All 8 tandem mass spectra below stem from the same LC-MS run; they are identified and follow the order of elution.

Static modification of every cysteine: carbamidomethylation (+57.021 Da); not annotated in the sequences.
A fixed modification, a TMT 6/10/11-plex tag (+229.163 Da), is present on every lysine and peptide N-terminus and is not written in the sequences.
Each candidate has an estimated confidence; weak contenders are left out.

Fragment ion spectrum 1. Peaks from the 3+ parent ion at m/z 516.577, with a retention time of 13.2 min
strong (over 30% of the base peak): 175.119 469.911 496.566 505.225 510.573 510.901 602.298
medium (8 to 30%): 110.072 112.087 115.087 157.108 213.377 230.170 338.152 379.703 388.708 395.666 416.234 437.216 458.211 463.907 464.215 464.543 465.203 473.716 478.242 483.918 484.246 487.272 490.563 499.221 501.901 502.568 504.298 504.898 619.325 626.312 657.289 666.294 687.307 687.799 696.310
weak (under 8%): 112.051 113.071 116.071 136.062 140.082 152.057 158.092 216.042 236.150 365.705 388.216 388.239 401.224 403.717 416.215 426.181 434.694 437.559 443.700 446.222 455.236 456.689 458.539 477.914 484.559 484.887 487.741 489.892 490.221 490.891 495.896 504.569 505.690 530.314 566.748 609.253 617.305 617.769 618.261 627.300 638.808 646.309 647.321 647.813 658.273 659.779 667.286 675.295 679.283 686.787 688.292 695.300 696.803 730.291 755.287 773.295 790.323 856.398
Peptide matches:
1. GEADRDTY(+79.97)RR	99%
Mods: phosphorylation on Y8
Peak assignments:
510.901,parent-NH3+++
175.119,y(1)
602.298,b(4)
510.573,parent-H2O+++
483.918,parent-H3PO4+++
112.087,imm(R-NH3)
437.216,b(6)++
473.716,y(6)++
416.234,b(2)
687.307,b(9)++
338.152,y(4)++
157.108,y(1)-H2O
379.703,b(5)++
657.289,y(4)-H2O
465.203,y(6)-NH3++
230.170,cleaved tag
487.272,b(3)
395.666,y(5)++
675.295,y(4)
658.273,y(4)-NH3
388.239,a(2)
158.092,y(1)-NH3
487.741,b(7)++
773.295,y(5)-NH3
566.748,y(8)++
216.042,imm(Y(ph))
856.398,b(6)-NH3
790.323,y(5)
609.253,b(8)++

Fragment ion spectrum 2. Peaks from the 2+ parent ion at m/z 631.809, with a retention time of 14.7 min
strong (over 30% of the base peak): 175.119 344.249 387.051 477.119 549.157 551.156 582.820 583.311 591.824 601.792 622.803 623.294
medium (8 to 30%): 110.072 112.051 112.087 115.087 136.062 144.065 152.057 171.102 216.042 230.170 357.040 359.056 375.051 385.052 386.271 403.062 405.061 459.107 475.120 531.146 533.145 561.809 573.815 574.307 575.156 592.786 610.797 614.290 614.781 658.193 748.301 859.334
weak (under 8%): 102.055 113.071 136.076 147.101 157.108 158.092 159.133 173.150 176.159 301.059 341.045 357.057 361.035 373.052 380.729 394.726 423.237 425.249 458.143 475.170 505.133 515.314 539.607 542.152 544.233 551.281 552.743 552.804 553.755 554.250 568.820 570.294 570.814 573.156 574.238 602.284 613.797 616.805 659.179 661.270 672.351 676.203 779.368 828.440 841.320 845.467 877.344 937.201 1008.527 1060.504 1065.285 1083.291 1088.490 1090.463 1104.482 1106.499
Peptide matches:
1. RESSVGY(+79.97)R	99%
Mods: phosphorylation on Y7
Peak assignments:
623.294,parent-NH3++
582.820,parent-H3PO4++
622.803,parent-H2O++
175.119,y(1)
386.271,b(1)
859.334,y(7)-H2O
748.301,y(6)
230.170,cleaved tag
216.042,imm(Y(ph))
112.087,imm(R-NH3)
458.143,y(3)-NH3
661.270,y(5)
158.092,y(1)-NH3
877.344,y(7)
136.076,imm(Y)
1088.490,b(7)
423.237,b(6)++
157.108,y(1)-H2O
672.351,b(4)-NH3
828.440,b(6)-NH3
515.314,b(2)
102.055,imm(E)
845.467,b(6)
475.170,y(3)
574.238,y(4)
1060.504,a(7)
394.726,b(5)++

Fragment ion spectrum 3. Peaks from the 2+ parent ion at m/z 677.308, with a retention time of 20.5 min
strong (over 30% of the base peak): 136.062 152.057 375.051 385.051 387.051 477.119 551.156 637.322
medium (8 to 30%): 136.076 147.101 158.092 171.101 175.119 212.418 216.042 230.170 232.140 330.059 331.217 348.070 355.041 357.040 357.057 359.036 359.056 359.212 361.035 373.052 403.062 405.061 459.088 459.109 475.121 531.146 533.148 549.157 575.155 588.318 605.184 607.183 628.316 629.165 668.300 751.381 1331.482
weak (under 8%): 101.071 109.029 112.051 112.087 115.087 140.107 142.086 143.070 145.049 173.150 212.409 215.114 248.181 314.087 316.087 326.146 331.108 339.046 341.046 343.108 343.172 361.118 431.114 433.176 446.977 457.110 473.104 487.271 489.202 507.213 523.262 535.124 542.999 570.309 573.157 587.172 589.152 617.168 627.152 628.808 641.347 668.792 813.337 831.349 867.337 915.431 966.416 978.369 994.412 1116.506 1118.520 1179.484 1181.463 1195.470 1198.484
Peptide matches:
1. EQTY(+79.97)YQGR	99%
Mods: phosphorylation on Y4
Peak assignments:
668.300,parent-H2O++
628.316,parent-H3PO4++
230.170,cleaved tag
175.119,y(1)
359.212,b(1)
136.076,imm(Y)
588.318,b(3)
216.042,imm(Y(ph))
158.092,y(1)-NH3
331.217,a(1)
232.140,y(2)
487.271,b(2)
994.412,b(5)
831.349,b(4)
978.369,y(7)-NH3
112.087,imm(R-NH3)
867.337,y(6)
813.337,b(4)-H2O
668.792,parent-NH3++
570.309,b(3)-H2O
523.262,y(4)
966.416,a(5)
215.114,y(2)-NH3
1179.484,b(7)
101.071,imm(Q)
343.172,y(3)-NH3

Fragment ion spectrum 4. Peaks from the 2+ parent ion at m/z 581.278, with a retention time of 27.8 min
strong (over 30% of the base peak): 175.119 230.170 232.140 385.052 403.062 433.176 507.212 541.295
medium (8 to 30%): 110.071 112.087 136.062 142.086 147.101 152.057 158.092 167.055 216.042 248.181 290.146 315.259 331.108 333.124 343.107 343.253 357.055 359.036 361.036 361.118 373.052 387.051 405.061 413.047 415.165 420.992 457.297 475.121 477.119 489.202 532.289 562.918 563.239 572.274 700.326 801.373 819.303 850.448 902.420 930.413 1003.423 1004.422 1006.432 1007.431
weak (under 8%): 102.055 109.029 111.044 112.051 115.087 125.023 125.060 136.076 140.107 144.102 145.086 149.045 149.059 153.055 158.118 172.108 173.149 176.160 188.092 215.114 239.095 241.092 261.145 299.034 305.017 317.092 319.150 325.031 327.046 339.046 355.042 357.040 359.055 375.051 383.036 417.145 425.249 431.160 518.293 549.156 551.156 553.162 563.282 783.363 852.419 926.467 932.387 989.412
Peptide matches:
1. INY(+79.97)TEGR	99%
Mods: phosphorylation on Y3
Peak assignments:
232.140,y(2)
230.170,cleaved tag
175.119,y(1)
572.274,parent-H2O++
532.289,parent-H3PO4++
158.092,y(1)-NH3
457.297,b(2)
930.413,b(5)
343.253,b(1)
112.087,imm(R-NH3)
819.303,y(6)
801.373,b(4)
902.420,a(5)
700.326,b(3)
315.259,a(1)
216.042,imm(Y(ph))
102.055,imm(E)
136.076,imm(Y)
215.114,y(2)-NH3
783.363,b(4)-H2O

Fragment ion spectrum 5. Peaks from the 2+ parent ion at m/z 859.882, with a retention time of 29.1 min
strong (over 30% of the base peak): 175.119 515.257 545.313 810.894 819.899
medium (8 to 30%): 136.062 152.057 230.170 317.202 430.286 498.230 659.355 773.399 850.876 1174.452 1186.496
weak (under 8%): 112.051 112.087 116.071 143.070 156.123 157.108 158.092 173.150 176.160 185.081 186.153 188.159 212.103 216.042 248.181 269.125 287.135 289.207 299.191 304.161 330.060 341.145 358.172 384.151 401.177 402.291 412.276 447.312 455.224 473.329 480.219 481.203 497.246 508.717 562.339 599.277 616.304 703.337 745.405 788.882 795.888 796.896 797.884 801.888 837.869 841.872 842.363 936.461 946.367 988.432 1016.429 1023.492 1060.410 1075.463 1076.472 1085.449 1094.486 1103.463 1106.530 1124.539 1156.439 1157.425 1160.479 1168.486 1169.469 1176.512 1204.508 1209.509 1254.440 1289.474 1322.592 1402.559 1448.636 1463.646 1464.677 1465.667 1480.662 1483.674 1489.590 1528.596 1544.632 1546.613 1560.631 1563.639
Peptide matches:
1. SLDNNY(+79.97)STPNER	99%
Mods: phosphorylation on Y6
Peak assignments:
545.313,b(3)
810.894,parent-H3PO4++
515.257,y(4)
175.119,y(1)
230.170,cleaved tag
850.876,parent-H2O++
317.202,b(1)
498.230,y(4)-NH3
1174.452,y(9)
430.286,b(2)
773.399,b(5)
1186.496,b(8)-H2O
659.355,b(4)
341.145,int PNE
212.103,int PN
1016.429,b(6)
1157.425,y(9)-NH3
289.207,a(1)
304.161,y(2)
703.337,y(6)
402.291,a(2)
616.304,y(5)
1204.508,b(8)
112.087,imm(R-NH3)
1289.474,y(10)
1085.449,b(7)-H2O
1402.559,y(11)
401.177,y(3)-NH3
216.042,imm(Y(ph))
1103.463,b(7)
158.092,y(1)-NH3
1176.512,a(8)
1060.410,y(8)
497.246,y(4)-H2O
745.405,a(5)
599.277,y(5)-NH3
157.108,y(1)-H2O
1156.439,y(9)-H2O
1544.632,b(11)
946.367,y(7)
1076.472,a(7) isotope
287.135,y(2)-NH3
1075.463,a(7)
412.276,b(2)-H2O
988.432,a(6)

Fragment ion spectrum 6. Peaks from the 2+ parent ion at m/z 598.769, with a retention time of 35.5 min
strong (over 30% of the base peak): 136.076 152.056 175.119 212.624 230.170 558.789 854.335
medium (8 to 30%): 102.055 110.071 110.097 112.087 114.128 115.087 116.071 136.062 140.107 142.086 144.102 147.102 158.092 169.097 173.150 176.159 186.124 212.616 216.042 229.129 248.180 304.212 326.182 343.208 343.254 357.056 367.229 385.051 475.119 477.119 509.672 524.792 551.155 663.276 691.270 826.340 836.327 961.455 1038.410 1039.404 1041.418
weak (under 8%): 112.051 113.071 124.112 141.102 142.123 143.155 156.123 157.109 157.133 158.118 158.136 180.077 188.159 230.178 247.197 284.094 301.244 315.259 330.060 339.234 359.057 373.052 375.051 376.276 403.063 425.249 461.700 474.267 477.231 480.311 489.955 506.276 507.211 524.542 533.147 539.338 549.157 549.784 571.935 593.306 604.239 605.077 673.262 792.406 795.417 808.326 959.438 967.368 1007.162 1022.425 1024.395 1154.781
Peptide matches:
1. MY(+79.97)SYPAR	90%
Mods: phosphorylation on Y2
Peak assignments:
175.119,y(1)
230.170,cleaved tag
136.076,imm(Y)
854.335,b(4)
826.340,a(4)
216.042,imm(Y(ph))
343.208,y(3)
158.092,y(1)-NH3
691.270,b(3)
326.182,y(3)-NH3
112.087,imm(R-NH3)
836.327,y(6)
663.276,a(3)
229.129,y(2)-NH3
157.109,y(1)-H2O
1022.425,b(6)
593.306,y(5)
506.276,y(4)
604.239,b(2)
549.784,parent-H3PO4++
673.262,b(3)-H2O

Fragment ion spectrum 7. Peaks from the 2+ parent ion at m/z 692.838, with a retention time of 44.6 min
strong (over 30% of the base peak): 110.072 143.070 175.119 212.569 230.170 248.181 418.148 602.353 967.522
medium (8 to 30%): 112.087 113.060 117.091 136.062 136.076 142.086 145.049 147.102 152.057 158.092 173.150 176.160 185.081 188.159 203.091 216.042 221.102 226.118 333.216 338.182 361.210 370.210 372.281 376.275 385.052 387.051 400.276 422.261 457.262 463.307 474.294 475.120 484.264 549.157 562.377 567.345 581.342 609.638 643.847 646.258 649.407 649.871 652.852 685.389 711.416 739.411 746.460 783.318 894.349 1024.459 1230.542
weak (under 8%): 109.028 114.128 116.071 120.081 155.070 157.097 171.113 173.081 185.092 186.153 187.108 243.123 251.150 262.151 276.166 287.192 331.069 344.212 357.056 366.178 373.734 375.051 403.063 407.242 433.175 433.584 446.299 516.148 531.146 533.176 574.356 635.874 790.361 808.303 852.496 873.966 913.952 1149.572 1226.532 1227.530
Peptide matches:
1. MLQHIDY(+79.97)R	99%
Mods: phosphorylation on Y7
Peak assignments:
418.148,y(2)
230.170,cleaved tag
110.072,imm(H)
175.119,y(1)
967.522,b(6)
602.353,b(3)
361.210,b(1)
474.294,b(2)
739.411,b(4)
158.092,y(1)-NH3
1024.459,y(7)
216.042,imm(Y(ph))
333.216,a(1)
643.847,parent-H3PO4++
370.210,b(4)++
484.264,b(6)++
136.076,imm(Y)
783.318,y(5)
711.416,a(4)
112.087,imm(R-NH3)
894.349,y(6)-NH3
646.258,y(4)
852.496,b(5)
516.148,y(3)-NH3
366.178,int HID
446.299,a(2)
574.356,a(3)
533.176,y(3)

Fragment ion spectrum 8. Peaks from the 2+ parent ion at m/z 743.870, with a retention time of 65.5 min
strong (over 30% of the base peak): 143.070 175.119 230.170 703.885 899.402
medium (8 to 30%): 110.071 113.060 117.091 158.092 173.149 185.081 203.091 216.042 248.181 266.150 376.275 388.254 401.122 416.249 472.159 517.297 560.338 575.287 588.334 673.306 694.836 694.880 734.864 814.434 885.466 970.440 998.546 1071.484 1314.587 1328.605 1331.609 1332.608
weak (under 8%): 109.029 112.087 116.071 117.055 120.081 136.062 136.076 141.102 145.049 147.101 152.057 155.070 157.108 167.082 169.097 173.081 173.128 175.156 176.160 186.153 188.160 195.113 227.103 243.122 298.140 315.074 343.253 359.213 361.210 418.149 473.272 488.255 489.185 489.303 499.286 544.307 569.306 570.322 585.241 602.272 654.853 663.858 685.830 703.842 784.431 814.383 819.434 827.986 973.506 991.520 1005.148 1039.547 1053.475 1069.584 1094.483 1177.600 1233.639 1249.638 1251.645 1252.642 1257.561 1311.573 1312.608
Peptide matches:
1. WTAPEAIAY(+79.97)R	99%
Mods: phosphorylation on Y9
Peak assignments:
230.170,cleaved tag
175.119,y(1)
899.402,y(7)
885.466,b(6)
1071.484,y(9)
416.249,b(1)
588.334,b(3)
673.306,y(5)
517.297,b(2)
734.864,parent-H2O++
216.042,imm(Y(ph))
388.254,a(1)
970.440,y(8)
814.434,b(5)
694.880,parent-H3PO4++
998.546,b(7)
560.338,a(3)
401.122,y(2)-NH3
472.159,y(3)-NH3
158.092,y(1)-NH3
112.087,imm(R-NH3)
298.140,int APE
136.076,imm(Y)
1069.584,b(8)
418.149,y(2)
157.108,y(1)-H2O
602.272,y(4)
499.286,b(2)-H2O
570.322,b(3)-H2O
489.303,a(2)
489.185,y(3)
1053.475,y(9)-H2O
585.241,y(4)-NH3
1312.608,b(9)

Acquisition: Species of origin: Homo sapiens. Urea lysis, DTT/iodoacetamide, trypsin digestion, C18 desalting, TMT6/TMT10 (or TMT5) labelling; phosphotyrosine immunoprecipitation plus Fe-NTA spin column enrichment (supernatant kept); nanoLC on Agilent 1200 with Q Exactive/HF data-dependent acquisition. The sample: strain: patient-derived xenograft line GBM84; material: glioblastoma xenograft tumour tissue; health: glioblastoma; method: TMT10plex labelling. Protease: trypsin. Fragmentation: HCD.